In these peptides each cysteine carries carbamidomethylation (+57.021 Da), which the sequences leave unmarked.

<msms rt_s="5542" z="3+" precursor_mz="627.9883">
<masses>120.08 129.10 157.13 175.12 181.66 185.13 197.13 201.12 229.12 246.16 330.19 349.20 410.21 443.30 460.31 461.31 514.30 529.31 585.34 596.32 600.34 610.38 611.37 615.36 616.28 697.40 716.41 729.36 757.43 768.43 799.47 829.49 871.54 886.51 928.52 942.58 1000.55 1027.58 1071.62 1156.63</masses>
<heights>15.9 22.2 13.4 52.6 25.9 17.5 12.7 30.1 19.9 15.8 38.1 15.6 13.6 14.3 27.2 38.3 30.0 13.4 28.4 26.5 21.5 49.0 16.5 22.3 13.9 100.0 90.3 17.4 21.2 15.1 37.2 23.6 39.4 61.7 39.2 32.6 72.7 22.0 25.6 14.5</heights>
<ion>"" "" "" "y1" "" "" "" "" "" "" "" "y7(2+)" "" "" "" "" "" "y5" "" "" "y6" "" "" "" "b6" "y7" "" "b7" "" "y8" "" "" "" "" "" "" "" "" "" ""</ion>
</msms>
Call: MQADGLIAENAAPAGTPVR, probability 0.90
Modified residues: none
Calculated monoisotopic mass: 1880.9414 Da
Mass error: +0.9 ppm
Share of listed intensity explained: 21%
Bonds covered: 7 of 18
From protein: Conserved protein (Rv0047c, P71704)
Protein positions: 46-64
Neutral mass: 1880.943 Da
Likely also present: EVVETLAPIER/2 at m/z 628.35, with b2 229.12, y4 514.30, y5 585.34, y7 799.47, y8 928.52, y9 1027.58

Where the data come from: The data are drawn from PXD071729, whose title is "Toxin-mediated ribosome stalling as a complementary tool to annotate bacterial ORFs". Biological source: Mycobacterium tuberculosis H37Rv. Digestion was done with trypsin. The mass spectrometer was Orbitrap Eclipse.